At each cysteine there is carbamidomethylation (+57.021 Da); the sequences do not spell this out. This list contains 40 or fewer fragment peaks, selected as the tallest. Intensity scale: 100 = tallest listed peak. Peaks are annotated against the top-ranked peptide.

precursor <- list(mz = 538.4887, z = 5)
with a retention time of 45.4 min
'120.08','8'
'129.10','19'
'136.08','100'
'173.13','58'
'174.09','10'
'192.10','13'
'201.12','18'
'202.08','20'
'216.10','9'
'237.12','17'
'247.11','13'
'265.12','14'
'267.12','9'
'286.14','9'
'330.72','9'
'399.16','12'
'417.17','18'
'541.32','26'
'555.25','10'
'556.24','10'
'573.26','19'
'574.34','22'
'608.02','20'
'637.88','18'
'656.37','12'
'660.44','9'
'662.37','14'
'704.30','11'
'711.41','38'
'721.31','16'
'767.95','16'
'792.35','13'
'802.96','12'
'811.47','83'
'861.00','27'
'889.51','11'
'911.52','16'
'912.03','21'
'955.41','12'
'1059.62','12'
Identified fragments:
| m/z | ion |
|---|---|
| 660.44 | y6 |
| 330.72 | y6^2 |
| 889.51 | y8 +ND |
| 1059.62 | y10 +AV |
| 637.88 | y12^2 +SK |
| 711.41 | y13^2 +F |
| 767.95 | y14^2 +L |
| 811.47 | y15^2 +S |
| 541.32 | y15^3 |
| 861.00 | y16^2 +V |
| 574.34 | y16^3 |
| 911.52 | y17^2 +T |
| 608.02 | y17^3 |
| 662.37 | y18^3 +Y |
| 202.08 | b2 +NS |
| 417.17 | b4 +SQ |
| 573.26 | b6 +VG |
| 704.30 | b7 +M |
| 129.10 | y1-H2O |
| 802.96 | y15-NH3^2 |
| 399.16 | b4-H2O |
| 555.25 | b6-H2O |
| 556.24 | b6-NH3 |
| 174.09 | a2 |
| 173.13 | int TV-CO |
| 201.12 | int TV |
| 216.10 | int SQ |
| 237.12 | int YT-CO |
| 247.11 | int YT-H2O |
| 265.12 | int YT |
| 120.08 | F immonium |
| 136.08 | Y immonium |
| 912.03 | y17^2 iso1 |
Sequences that fit:
- NSSQVGMYTVSLFSKAVNDKKGTVK 0.99
PTMs: none
Elemental formula: C117H194N32O38S
Matched intensity: 89%
Precursor neutral mass: 2687.407 Da
Stretches of unproven order: N1-S2, S3-Q4, V5-G6, S14-K15, A16-V17, N18-D19, K20-K25

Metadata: Origin (species): Homo sapiens. Digestion was done with trypsin. Fragmentation: HCD.